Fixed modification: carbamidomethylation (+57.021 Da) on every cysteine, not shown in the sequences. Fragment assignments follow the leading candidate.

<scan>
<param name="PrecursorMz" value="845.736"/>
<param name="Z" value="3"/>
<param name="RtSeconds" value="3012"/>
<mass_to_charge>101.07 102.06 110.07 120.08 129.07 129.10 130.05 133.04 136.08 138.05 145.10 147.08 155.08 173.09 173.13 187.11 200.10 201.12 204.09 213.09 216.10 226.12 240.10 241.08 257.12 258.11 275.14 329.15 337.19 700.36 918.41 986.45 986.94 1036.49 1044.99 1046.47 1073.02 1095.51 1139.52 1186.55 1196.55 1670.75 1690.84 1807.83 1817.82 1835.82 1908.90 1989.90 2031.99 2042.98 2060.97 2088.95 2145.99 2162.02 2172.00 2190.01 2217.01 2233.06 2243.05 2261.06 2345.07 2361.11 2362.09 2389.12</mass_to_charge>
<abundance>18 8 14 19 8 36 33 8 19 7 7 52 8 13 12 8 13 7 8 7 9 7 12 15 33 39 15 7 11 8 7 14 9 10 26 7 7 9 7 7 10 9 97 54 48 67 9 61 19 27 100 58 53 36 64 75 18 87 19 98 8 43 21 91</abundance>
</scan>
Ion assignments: 102.06 is a1 | 120.08 is Imm-F | 129.07 is y1-H2O | 130.05 is y1-NH3 | 133.04 is Imm-C(cam) | 145.10 is internal-TA-CO | 147.08 is y1 | 155.08 is internal-PG | 173.09 is internal-TA | 173.13 is internal-VT-CO | 200.10 is internal-AQ | 201.12 is internal-VT | 213.09 is b2-H2O | 257.12 is y2-H2O | 258.11 is y2-NH3 | 275.14 is y2 | 329.15 is y3-NH3 | 700.36 is y7 | 918.41 is b15^2 | 986.45 is b17-H2O^2 | 986.94 is b17-NH3^2 | 1044.99 is b18^2 | 1046.47 is y10-H2O | 1095.51 is b19^2 | 1186.55 is b21-NH3^2 | 1670.75 is b14-H2O | 1807.83 is a15 | 1817.82 is b15-H2O | 1835.82 is b15 | 1989.90 is b17 | 2031.99 is y18 | 2162.02 is a19 | 2172.00 is b19-H2O | 2190.01 is b19 | 2233.06 is a20 | 2243.05 is b20-H2O | 2261.06 is b20 | 2361.11 is a21 | 2389.12 is b21
Candidates, best first: {"ETCIMAPRERINCGFPGVTAQQ": "90%"}
Molecular formula: C105H171N33O34S3; Calculated mass: 2534.1828 Da; Backbone bonds with an ion: 7 of 21; Source protein: Trefoil factor 1 (Tff1, Q08423); Observed mass: 2534.186 Da

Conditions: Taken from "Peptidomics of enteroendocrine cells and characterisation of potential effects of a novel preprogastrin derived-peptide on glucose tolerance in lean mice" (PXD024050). Derived from Mus musculus. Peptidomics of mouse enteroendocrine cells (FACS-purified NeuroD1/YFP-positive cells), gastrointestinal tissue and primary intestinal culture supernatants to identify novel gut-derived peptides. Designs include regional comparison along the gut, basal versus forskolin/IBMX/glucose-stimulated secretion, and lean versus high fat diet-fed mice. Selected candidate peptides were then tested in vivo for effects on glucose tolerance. Digestion: none; peptides measured without protease treatment. The instrument was Q Exactive.